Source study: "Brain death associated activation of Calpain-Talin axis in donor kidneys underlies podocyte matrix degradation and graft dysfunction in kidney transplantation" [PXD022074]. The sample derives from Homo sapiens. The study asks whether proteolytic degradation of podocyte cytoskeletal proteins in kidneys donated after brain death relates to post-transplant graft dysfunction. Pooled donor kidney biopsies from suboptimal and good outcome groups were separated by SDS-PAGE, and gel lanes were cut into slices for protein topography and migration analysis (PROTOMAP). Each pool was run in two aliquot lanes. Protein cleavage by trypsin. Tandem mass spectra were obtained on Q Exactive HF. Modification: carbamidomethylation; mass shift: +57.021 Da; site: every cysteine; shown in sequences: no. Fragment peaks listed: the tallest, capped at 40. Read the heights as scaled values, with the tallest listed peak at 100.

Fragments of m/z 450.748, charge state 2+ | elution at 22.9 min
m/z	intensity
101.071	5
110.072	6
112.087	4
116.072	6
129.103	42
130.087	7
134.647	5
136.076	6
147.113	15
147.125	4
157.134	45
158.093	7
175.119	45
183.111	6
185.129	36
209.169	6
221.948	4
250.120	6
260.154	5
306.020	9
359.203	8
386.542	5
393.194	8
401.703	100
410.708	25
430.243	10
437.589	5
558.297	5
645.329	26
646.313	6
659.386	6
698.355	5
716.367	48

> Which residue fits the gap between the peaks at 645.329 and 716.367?
It works out to 71.038, which fits alanine (A) (residue mass 71.037).

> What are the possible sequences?
ALASQAPSR
Confidence in the match: 0.99
Competing matches: n/a

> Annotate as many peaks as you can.
101.07 [immonium Q], 112.09 [immonium R-NH3], 157.13 [a2], 158.09 [y1-NH3], 175.12 [y1], 185.13 [b2], 359.20 [y3], 430.24 [y4], 558.30 [y5], 645.33 [y6], 698.36 [y7-H2O], 716.37 [y7]

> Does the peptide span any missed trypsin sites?
No site was missed.